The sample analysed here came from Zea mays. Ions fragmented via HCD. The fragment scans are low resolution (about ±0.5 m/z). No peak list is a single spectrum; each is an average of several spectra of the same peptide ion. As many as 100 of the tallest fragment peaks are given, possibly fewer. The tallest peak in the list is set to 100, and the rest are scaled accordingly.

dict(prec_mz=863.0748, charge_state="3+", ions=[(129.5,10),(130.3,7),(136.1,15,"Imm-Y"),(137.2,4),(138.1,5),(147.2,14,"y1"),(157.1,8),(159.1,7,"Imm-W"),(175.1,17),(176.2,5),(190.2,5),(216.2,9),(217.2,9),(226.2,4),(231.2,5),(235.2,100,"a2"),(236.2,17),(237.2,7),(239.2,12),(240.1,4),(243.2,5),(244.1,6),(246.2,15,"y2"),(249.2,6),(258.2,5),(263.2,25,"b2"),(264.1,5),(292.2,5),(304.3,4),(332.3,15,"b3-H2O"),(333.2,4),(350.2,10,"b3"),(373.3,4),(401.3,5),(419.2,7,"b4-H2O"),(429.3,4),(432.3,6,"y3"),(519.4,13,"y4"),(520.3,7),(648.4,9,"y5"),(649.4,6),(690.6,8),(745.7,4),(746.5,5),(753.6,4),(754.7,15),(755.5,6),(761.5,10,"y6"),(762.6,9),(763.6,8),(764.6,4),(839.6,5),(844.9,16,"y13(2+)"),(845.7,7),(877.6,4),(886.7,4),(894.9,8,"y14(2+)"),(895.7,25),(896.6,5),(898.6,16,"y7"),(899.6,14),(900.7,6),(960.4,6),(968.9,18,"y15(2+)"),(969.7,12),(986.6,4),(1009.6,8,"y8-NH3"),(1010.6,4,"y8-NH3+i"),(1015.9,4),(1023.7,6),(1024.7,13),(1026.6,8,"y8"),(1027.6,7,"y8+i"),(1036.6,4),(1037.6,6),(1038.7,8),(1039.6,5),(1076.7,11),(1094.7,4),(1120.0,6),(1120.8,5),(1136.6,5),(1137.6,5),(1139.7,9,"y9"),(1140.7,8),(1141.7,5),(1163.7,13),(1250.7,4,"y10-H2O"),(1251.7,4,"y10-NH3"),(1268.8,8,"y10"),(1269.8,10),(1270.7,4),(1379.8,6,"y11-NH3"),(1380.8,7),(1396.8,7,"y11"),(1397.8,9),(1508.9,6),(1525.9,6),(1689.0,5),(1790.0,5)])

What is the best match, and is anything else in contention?
DFSSSQFTYQQELQHLESWVK, near certain

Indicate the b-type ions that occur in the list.
b2 and b3.

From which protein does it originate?
Acyclic sesquiterpene synthase (TPS1, Q84ZW8), residues 265 to 285.